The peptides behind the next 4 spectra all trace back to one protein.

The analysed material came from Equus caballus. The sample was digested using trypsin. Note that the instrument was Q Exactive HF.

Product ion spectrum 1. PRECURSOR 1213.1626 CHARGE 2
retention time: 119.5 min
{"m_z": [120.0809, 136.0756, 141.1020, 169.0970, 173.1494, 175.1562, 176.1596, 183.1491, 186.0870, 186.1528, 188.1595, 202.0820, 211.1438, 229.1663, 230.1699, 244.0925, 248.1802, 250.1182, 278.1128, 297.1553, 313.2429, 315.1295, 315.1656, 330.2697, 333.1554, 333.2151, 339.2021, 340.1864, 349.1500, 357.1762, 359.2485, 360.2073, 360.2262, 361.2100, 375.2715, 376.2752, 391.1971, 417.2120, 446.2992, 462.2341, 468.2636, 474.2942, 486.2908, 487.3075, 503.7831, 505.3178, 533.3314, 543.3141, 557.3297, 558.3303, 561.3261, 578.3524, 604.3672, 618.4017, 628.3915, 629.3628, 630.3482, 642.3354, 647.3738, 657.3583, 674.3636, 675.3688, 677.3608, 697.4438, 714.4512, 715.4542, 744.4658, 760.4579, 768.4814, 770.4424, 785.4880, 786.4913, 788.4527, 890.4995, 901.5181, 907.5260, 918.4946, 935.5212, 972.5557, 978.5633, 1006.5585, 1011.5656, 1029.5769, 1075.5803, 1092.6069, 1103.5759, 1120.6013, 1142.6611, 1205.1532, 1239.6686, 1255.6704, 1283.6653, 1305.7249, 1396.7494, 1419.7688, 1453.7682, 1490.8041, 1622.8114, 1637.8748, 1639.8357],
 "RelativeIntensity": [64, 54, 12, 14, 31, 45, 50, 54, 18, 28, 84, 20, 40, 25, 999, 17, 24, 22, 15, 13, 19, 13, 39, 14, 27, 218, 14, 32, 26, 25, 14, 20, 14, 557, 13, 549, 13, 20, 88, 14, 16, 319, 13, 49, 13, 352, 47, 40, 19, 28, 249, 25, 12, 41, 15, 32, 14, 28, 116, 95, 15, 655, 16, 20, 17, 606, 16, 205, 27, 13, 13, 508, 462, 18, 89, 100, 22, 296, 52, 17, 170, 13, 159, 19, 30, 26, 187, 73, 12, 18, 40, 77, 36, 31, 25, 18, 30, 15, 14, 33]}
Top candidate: [TMT6plex]-MLSNLFANYLGADAPIEK[TMT6plex]
Reliability: 99%
Interpreted peaks: y1 +K[TMT6plex] (376.2752); y2 +E (505.3178); y3 +I (618.4017); y4 +P (715.4542); y5 +A (786.4913); y6 +D (901.5181); y7 +A (972.5557); y8 +G (1029.5769); y9 +L (1142.6611); y10 +Y (1305.7249); y11 +N (1419.7688); y12 +A (1490.8041); y13 +F (1637.8748); b1 +[TMT6plex]-M (361.2100); b2 +L (474.2942); b3 +S (561.3261); b4 +N (675.3688); b5 +L (788.4527); b6 +F (935.5212); b7 +A (1006.5585); b8 +N (1120.6013); b9 +Y (1283.6653); b10 +L (1396.7494); b11 +G (1453.7682); b13 +AD (1639.8357); y1-NH3 (359.2485); y2-H2O (487.3075); y4-H2O (697.4438); y5-H2O (768.4814); y8-H2O (1011.5656); b3-H2O (543.3141); b4-H2O (657.3583); b5-H2O (770.4424); b6-NH3 (918.4946); b8-NH3 (1103.5759); b13-NH3 (1622.8114); a1 (333.2151); a2 (446.2992); a3 (533.3314); a4 (647.3738); a5 (760.4579); a6 (907.5260); a7 (978.5633); a8 (1092.6069); a9 (1255.6704); internal AP-CO (141.1020); internal AP (169.0970); internal PI-CO (183.1491); internal AN (186.0870); internal SN (202.0820); internal PI (211.1438); internal GAD (244.0925); internal NY-CO (250.1182); internal NY (278.1128); internal LSN-H2O (297.1553); internal GADA (315.1295); internal LSN (315.1656); internal FAN (333.1554); internal PIE (340.1864); internal ANY (349.1500); internal LGAD (357.1762); internal NYL (391.1971); internal SNLF (462.2341); imm(F) (120.0809); imm(Y) (136.0756); cleaved tag (230.1699)

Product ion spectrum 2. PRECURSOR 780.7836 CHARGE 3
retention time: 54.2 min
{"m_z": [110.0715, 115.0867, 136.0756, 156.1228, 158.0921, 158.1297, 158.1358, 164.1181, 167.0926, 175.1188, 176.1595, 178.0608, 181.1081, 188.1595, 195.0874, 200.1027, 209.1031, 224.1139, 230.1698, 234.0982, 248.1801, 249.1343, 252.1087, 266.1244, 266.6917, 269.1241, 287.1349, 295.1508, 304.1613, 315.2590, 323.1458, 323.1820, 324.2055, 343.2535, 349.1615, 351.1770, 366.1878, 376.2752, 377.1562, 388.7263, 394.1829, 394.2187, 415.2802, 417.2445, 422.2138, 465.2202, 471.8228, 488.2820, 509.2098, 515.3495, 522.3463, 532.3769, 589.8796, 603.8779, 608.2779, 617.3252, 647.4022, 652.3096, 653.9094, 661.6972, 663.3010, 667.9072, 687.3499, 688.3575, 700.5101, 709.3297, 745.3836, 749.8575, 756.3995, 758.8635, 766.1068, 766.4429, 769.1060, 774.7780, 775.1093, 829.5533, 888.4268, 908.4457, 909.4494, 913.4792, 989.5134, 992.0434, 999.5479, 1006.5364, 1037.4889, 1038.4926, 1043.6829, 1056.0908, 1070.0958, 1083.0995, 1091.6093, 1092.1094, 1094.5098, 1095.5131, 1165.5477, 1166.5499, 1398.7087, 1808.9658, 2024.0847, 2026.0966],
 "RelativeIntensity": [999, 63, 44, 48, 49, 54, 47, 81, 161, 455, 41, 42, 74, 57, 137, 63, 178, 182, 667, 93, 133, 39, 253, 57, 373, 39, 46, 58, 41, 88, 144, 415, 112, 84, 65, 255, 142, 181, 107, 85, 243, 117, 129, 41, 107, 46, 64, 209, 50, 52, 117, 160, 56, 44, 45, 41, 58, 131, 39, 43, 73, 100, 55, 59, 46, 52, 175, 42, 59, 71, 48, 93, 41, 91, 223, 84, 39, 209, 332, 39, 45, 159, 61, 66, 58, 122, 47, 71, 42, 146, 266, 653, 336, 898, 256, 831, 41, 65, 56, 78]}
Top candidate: [TMT6plex]-IK[TMT6plex]ELTYQTEEDRK[TMT6plex]
Reliability: 99%
Interpreted peaks: y1 +K[TMT6plex] (376.2752); y2 +R (532.3769); y2^2 (266.6917); y3 +D (647.4022); y3^2 (324.2055); y4^2 +E (388.7263); y6 +TE (1006.5364); y9 +TYQ (1398.7087); y10^2 +L (756.3995); y12^2 +K[TMT6plex]E (999.5479); b1 +[TMT6plex]-I (343.2535); b2 +K[TMT6plex] (700.5101); b3 +E (829.5533); b3^2 (415.2802); b4^2 +L (471.8228); b5 +T (1043.6829); b5^2 (522.3463); b6^2 +Y (603.8779); b7^2 +Q (667.9072); b11 (1808.9658); y2-NH3 (515.3495); y6-NH3 (989.5134); a1 (315.2590); precursor-H2O^3 (774.7780); precursor-NH3^3 (775.1093); imm(Y) (136.0756); cleaved tag (230.1698)

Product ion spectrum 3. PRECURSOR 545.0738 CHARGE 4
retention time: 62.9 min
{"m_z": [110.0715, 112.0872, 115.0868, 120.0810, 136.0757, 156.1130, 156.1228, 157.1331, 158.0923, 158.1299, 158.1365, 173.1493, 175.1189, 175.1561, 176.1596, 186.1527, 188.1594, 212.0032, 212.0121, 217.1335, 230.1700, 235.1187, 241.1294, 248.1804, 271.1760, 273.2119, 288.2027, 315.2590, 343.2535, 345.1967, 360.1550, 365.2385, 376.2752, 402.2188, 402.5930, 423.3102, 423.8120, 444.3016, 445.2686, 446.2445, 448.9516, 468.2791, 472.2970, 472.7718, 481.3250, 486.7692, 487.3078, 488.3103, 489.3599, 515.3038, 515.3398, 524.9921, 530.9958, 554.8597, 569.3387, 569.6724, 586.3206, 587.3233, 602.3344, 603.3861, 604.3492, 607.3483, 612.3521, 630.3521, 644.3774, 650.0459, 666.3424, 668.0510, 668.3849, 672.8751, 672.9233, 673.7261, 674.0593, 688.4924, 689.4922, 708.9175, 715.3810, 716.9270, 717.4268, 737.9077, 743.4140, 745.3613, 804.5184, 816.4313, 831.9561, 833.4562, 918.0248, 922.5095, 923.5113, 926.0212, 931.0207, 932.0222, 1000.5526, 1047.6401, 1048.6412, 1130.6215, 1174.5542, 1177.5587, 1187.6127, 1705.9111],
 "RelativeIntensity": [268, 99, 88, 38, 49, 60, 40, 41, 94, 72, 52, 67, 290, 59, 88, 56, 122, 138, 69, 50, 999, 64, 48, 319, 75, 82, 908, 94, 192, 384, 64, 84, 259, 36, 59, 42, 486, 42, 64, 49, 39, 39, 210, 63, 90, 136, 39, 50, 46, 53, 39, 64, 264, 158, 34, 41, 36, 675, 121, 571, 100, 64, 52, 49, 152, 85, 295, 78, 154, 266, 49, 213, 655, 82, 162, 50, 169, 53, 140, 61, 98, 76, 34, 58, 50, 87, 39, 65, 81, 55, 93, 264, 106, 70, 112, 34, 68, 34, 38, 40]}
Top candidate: [TMT6plex]-LEDQTRPFDLK[TMT6plex]K[TMT6plex]
Reliability: 98%
Interpreted peaks: y1 +K[TMT6plex] (376.2752); y3^2 +LK[TMT6plex] (423.8120); y4^2 +D (481.3250); y5^2 +F (554.8597); y6^2 +P (603.3861); y6^3 (402.5930); y8^3 +TR (488.3103); y9^3 +Q (530.9958); y10^3 +D (569.3387); y11^2 +E (918.0248); y11^3 (612.3521); b1 +[TMT6plex]-L (343.2535); b2 +E (472.2970); b3 +D (587.3233); b4 +Q (715.3810); b5 +T (816.4313); b6^2 +R (486.7692); b9^2 +PFD (666.3424); y7-NH3^2 (672.9233); a1 (315.2590); a2 (444.3016); internal PFD (360.1550); imm(R-NH3) (112.0872); imm(F) (120.0810); cleaved tag (230.1700); y10^3 M+1 (569.6724)

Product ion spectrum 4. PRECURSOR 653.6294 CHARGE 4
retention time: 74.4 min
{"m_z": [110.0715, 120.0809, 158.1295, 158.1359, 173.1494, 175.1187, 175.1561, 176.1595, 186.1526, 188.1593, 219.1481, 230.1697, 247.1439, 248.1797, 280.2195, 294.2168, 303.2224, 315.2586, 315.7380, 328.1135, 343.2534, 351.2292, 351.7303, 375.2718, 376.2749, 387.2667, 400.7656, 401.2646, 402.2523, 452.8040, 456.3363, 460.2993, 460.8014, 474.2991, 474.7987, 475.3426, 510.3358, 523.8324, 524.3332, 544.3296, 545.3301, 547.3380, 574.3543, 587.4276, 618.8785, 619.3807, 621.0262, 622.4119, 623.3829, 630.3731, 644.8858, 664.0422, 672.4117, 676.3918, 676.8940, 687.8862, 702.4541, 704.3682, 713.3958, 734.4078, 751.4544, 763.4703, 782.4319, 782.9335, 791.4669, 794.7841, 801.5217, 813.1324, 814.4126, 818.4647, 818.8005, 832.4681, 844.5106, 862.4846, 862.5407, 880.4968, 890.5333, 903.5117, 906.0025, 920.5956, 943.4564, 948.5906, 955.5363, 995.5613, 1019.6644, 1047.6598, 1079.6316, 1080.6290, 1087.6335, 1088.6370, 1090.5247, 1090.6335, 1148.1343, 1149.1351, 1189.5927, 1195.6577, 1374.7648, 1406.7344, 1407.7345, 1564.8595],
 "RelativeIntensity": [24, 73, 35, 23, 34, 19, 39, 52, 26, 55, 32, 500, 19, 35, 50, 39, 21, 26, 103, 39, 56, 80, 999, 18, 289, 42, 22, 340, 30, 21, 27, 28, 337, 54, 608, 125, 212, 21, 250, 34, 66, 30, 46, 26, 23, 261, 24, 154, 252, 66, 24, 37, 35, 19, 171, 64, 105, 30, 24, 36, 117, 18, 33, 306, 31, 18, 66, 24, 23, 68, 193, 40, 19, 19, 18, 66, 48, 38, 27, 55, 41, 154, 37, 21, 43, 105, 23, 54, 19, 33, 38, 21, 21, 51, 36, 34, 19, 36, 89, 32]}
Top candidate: [TMT6plex]-K[TMT6plex]DVFVPDDK[TMT6plex]EEFVK[TMT6plex]
Reliability: 99%
Interpreted peaks: y1 +K[TMT6plex] (376.2749); y2 +V (475.3426); y3 +F (622.4119); y4 +E (751.4544); y5 +E (880.4968); y6^2 +K[TMT6plex] (619.3807); y7^2 +D (676.8940); y8^2 +D (734.4078); y9 +P (1564.8595); y9^2 (782.9335); y10^2 +V (832.4681); y11^2 +F (906.0025); y12^2 +V (955.5363); b1 +[TMT6plex]-K[TMT6plex] (587.4276); b1^2 (294.2168); b2 +D (702.4541); b2^2 (351.7303); b3 +V (801.5217); b3^2 (401.2646); b4 +F (948.5906); b4^2 (474.7987); b5 +V (1047.6598); b5^2 (524.3332); b7^2 +PD (630.3731); b8 +D (1374.7648); b8^2 (687.8862); b10^3 +K[TMT6plex]E (621.0262); b11^2 +E (995.5613); b11^3 (664.0422); y5-H2O (862.4846); a4 (920.5956); a5 (1019.6644); internal VF-CO (219.1481); internal VF (247.1439); internal PDD (328.1135); internal PDDK[TMT6plex]E (814.4126); internal PDDK[TMT6plex]EE (943.4564); imm(F) (120.0809); cleaved tag (230.1697)

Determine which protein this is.
Myosin-7 (MYH7, Q8MJU9).